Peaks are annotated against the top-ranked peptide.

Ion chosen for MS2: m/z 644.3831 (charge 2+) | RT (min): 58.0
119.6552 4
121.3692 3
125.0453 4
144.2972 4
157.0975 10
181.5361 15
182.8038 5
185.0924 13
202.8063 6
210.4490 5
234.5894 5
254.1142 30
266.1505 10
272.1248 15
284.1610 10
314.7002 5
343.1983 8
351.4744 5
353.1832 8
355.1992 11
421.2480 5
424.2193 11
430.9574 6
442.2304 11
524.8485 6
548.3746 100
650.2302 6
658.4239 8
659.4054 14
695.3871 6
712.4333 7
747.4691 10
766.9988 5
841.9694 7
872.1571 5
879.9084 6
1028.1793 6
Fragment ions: 548.3746 (y2), 747.4691 (y4), 185.0924 (b2), 272.1248 (b3), 442.2304 (b5), 658.4239 (y3-H2O), 659.4054 (y3-NH3), 254.1142 (b3-H2O), 353.1832 (b4-H2O), 424.2193 (b5-H2O), 157.0975 (a2), 266.1505 (int. PSV-H2O), 284.1610 (int. PSV), 355.1992 (int. PSVA)
Best hit: SPSVAVAQPK(+304.21) (confident, 99%)
Chemical formula: C51[13C]7H99N13[15N]2O17; Matched intensity: 66%; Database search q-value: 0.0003; Order not fixed by the main ion series: S1-P2, V4-A5, A7-Q8, P9-K10

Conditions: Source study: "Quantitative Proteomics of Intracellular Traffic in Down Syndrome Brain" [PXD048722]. The sample originates from Mus musculus. Cleavage enzyme: trypsin. The instrument was Orbitrap Fusion.